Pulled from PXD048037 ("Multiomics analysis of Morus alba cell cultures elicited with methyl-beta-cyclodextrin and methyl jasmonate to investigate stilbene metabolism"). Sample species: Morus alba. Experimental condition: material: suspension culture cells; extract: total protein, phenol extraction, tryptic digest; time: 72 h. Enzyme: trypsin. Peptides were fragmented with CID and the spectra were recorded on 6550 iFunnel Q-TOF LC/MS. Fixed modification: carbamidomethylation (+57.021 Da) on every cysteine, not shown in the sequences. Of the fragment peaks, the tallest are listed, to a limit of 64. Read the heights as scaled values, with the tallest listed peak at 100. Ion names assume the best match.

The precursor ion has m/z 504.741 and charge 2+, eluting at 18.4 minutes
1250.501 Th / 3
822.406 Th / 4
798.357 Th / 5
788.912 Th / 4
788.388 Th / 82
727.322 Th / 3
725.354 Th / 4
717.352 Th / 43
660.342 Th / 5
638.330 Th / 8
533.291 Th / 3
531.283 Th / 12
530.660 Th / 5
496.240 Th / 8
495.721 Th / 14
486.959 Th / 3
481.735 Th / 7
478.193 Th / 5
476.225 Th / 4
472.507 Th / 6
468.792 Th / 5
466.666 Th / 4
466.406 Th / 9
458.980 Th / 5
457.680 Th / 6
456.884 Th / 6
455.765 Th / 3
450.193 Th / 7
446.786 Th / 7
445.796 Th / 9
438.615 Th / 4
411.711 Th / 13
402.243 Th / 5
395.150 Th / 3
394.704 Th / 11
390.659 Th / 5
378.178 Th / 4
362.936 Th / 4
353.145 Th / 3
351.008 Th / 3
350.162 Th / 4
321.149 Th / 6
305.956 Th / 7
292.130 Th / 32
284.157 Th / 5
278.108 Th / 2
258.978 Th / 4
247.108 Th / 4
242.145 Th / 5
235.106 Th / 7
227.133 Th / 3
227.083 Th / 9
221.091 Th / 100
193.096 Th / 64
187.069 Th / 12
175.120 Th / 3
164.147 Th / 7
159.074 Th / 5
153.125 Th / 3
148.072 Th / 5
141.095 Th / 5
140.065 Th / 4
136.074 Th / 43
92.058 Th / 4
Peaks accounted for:
175.120  y1 +R
402.243  y3 +NI
531.283  y4 +E
660.342  y5 +E
717.352  y6 +G
788.388  y7 +A
394.704  y7++
476.225  y8++ +Y
221.091  b2 +GY
292.130  b3 +A
478.193  b5 +GE
193.096  a2
187.069  internal GE
235.106  internal YA
136.074  imm(Y)
Ranked matches:
#1 GYAGEENIR | 99%
Elemental formula: C42H65N13O16
Matched intensity: 62%
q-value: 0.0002
Protein: Malate dehydrogenase (L484_018688, W9S9W9)
Neutral mass: 1007.467 Da
Residues the ladder does not order: N7-I8